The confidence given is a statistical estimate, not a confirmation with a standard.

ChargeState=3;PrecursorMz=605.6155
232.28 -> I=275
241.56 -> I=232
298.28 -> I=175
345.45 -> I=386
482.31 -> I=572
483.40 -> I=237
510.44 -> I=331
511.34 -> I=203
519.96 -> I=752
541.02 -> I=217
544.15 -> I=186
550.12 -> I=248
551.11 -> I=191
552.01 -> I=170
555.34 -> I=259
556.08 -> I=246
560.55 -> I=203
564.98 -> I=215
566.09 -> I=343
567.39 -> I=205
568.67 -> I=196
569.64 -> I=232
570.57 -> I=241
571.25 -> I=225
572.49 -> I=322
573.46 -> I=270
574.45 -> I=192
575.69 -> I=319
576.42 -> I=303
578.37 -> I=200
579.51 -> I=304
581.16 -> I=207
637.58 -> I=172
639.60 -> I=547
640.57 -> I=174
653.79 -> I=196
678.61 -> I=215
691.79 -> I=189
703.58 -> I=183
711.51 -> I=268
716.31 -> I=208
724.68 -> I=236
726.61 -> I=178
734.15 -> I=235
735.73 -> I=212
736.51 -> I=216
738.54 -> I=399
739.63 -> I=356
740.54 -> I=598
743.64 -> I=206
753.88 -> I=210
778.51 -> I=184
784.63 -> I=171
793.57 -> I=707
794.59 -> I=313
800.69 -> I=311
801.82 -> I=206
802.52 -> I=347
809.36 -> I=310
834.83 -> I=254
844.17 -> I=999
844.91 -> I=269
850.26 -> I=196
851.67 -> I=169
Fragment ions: y2+ at 232.28 | y3+ at 345.45 | y4+ at 482.31 | y6+ at 724.68 | y11++ at 678.61 | y13++ at 793.57 | y14++ at 844.17 | y4+ isotope at 483.40
ID: KTTEEEEEDELHIGR - 0.99
Mods: none
Monoisotopic mass: 1813.8330 Da
Error: -4.6 ppm
Intensity explained: 20%
Source protein: Low-density lipoprotein receptor-related protein 8 (LRP8, F6PYA5)
Residues: 862-876
Taxon: Bos taurus
Precursor neutral mass: 1813.825 Da
Order taken from the database: T3-E4, E5-D9, E10-L11, G14-R15

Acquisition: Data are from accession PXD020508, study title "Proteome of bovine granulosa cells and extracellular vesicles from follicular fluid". The sample was taken from Bos taurus. The sample: material: follicular fluid extracellular vesicles; setting: small antral follicles 3-6 mm; extract: SDS-PAGE 10 bands, in-gel trypsin digest. The proteins underwent trypsin digestion. Spectrometer: LTQ Orbitrap Velos. The fragment scans are low resolution (about ±0.5 m/z).